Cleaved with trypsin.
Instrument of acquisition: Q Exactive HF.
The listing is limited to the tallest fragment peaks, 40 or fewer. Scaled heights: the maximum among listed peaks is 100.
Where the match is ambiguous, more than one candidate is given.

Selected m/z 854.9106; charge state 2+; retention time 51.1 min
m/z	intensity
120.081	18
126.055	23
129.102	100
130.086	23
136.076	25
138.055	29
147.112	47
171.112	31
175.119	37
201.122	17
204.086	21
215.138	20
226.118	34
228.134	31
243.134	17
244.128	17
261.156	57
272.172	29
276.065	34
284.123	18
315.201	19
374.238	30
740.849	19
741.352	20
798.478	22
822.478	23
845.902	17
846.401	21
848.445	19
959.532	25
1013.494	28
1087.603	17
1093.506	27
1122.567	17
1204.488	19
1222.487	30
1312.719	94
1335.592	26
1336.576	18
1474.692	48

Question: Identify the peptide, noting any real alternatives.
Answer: IDNEDYHTSFILNK (very high)

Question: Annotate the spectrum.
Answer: 129.102 -> y1-H2O+ | 261.156 -> y2+ | 147.112 -> y1+ | 1222.487 -> b10+ | 374.238 -> y3+ | 1335.592 -> b11+ | 136.076 -> immonium Y | 959.532 -> y8+ | 130.086 -> y1-NH3+ | 822.478 -> y7+ | 846.401 -> prec-NH3++ | 741.352 -> y12++ isotope | 740.849 -> y12++ | 1204.488 -> b10-H2O+ | 120.081 -> immonium F | 244.128 -> y2-NH3+ | 201.122 -> a2+ | 845.902 -> prec-H2O++

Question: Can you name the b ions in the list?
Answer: b10 and b11.

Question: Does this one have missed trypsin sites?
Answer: No missed cleavages.